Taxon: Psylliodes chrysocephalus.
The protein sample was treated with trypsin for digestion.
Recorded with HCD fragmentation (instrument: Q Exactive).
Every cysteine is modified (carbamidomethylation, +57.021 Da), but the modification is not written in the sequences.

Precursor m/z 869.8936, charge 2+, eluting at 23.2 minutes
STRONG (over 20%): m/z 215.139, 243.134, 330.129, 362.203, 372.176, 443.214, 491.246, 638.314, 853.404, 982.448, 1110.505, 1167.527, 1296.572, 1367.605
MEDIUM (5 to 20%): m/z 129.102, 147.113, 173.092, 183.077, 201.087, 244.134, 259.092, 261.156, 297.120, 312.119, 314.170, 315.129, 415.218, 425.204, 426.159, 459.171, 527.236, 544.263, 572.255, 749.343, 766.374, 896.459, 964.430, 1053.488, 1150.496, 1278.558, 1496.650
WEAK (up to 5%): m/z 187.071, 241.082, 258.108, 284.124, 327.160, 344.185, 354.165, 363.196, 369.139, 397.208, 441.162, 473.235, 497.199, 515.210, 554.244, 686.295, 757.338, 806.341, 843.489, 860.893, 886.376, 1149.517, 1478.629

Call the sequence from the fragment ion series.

The precursor is at m/z 869.8936, its charge is 2+, and its neutral mass is 1737.773 Da.

With water plus a proton (19.018) as the starting point, the y ladder from the C-terminus reads:
y1 147.113: +128.095 = K
y2 261.156: +114.043 = N
y3 362.203: +101.047 = T
y4 491.246: +129.043 = E
y5 638.314: +147.068 = F
y6 766.374: +128.060 = Q
y7 853.404: +87.030 = S
y8 982.448: +129.044 = E
y9 1053.488: +71.040 = A
y10 1110.505: +57.017 = G
y11 1167.527: +57.022 = G
y12 1296.572: +129.045 = E
y13 1367.605: +71.033 = A
y14 1496.650: +129.045 = E
End of the y ladder to MH+: 242.13 = a gap that could be E + L/I, or K + N

Take a proton (1.007) as the start and read the b series from the N-terminus:
b2 243.134: +242.127 = a gap that could be E + L/I, or K + N
b3 372.176: +129.042 = E
b4 443.214: +71.038 = A
b5 572.255: +129.041 = E
b? 686.295: +114.040 = possibly N, or G + G
b? 757.338: +71.043 = A
b? 886.376: +129.038 = E
b? 1478.629: +592.253 = a stretch of undetermined residues
Between the last b ion and the whole peptide (MH+ - H2O): 242.14 = a gap that could be E + L/I, or K + N

From these steps alone: <gap 242.127>EAEGGAESQFETNK.

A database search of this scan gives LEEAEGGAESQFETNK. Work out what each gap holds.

242.127 = LE (calculated 242.127)
Total: 1737.769 Da calculated, 1737.773 Da from the precursor.

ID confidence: 99%
Fragment matches:
m/z 243.134: b2
m/z 1167.527: y11
m/z 215.139: a2
m/z 372.176: b3
m/z 1296.572: y12
m/z 853.404: y7
m/z 362.203: y3
m/z 1110.505: y10
m/z 443.214: b4
m/z 982.448: y8
m/z 1367.605: y13
m/z 638.314: y5
m/z 330.129: internal EEA
m/z 491.246: y4
m/z 201.087: internal EA
m/z 312.119: internal EEA-H2O
m/z 1053.488: y9
m/z 1496.650: y14
m/z 261.156: y2
m/z 259.092: internal EE
m/z 1278.558: y12-H2O
m/z 572.255: b5
m/z 129.102: y1-H2O
m/z 183.077: internal EA-H2O
m/z 766.374: y6
m/z 459.171: internal EEAE
m/z 147.113: y1
m/z 173.092: internal EA-CO
m/z 425.204: b4-H2O
m/z 315.129: internal AEGG
m/z 1150.496: y11-NH3
m/z 544.263: a5
m/z 749.343: y6-NH3
m/z 964.430: y8-H2O
m/z 415.218: a4
m/z 241.082: internal EE-H2O
m/z 258.108: internal AEG
m/z 757.338: b8
m/z 1149.517: y11-H2O
m/z 473.235: y4-H2O
m/z 1478.629: b14
m/z 354.165: b3-H2O
m/z 187.071: internal EG
m/z 860.893: parent-H2O^2+
m/z 686.295: b7
m/z 554.244: b5-H2O
m/z 886.376: b9
m/z 344.185: a3